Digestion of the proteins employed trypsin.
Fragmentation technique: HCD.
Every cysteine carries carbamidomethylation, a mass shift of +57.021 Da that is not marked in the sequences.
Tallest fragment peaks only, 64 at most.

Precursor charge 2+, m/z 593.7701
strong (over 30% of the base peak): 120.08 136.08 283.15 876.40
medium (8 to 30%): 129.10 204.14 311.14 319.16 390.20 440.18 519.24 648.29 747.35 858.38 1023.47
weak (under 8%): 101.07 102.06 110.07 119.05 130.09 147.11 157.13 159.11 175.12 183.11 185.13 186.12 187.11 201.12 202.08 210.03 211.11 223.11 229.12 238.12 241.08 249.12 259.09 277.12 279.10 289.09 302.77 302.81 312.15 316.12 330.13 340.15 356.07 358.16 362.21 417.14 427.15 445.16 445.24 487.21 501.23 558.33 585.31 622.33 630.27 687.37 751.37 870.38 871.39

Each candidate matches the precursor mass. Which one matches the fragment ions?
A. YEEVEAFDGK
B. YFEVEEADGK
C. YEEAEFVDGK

B, i.e. YFEVEEADGK.

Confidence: 0.99
Peak annotations: 147.11 is y1 | 204.14 is y2 | 319.16 is y3 | 390.20 is y4 | 519.24 is y5 | 648.29 is y6 | 747.35 is y7 | 876.40 is y8 | 1023.47 is y9 | 311.14 is b2 | 440.18 is b3 | 129.10 is y1-H2O | 130.09 is y1-NH3 | 186.12 is y2-H2O | 187.11 is y2-NH3 | 501.23 is y5-H2O | 630.27 is y6-H2O | 858.38 is y8-H2O | 283.15 is a2 | 201.12 is EV-CO internal | 211.11 is EV-H2O internal | 229.12 is EV internal | 241.08 is EE-H2O internal | 249.12 is FE-CO internal | 259.09 is EE internal | 277.12 is FE internal | 316.12 is EAD internal | 330.13 is EEA internal | 340.15 is EVE-H2O internal | 358.16 is EVE internal | 445.16 is EEAD internal | 487.21 is EVEE internal | 102.06 is E immonium | 120.08 is F immonium | 136.08 is Y immonium